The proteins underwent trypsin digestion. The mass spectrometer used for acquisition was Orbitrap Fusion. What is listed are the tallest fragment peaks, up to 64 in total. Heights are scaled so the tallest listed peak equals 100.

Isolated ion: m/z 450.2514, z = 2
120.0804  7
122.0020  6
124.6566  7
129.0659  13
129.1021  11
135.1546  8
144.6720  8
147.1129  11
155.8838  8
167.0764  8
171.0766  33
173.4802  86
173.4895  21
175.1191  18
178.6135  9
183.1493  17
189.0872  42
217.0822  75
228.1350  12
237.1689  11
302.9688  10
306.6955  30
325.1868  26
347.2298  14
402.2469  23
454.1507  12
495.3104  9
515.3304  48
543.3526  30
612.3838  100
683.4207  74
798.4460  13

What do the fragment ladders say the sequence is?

In neutral form, the 2+ precursor at m/z 450.2514 has a mass of 898.488 Da.

y series from the C-terminal end, starting value H2O + H+ (19.018):
y1 175.1191: +156.1013 = R
y3 402.2469: +227.1278 = a gap, perhaps A + R, or L/I + N, or Q + V
y4 515.3304: +113.0835 = L/I
y5 612.3838: +97.0534 = P
y6 683.4207: +71.0369 = A
y7 798.4460: +115.0253 = D
From: last y ion; to: whole peptide (MH+); difference: 101.05 = T

Sequence with mass gaps: TDAPL<227.1278>R. L is written for L/I.

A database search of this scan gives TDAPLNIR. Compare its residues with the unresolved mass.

227.1278 Da is NI, whose residues add up to 227.127.
Whole peptide: calculated 898.487 Da, measured 898.488.

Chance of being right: 99%
Explained peaks:
ion	m/z
y1	175.1191
a2	189.0872
b2	217.0822
internal-LN	228.1350
y5 2+	306.6955
internal-PLN	325.1868
y3	402.2469
y4	515.3304
y5	612.3838
y6	683.4207
y7	798.4460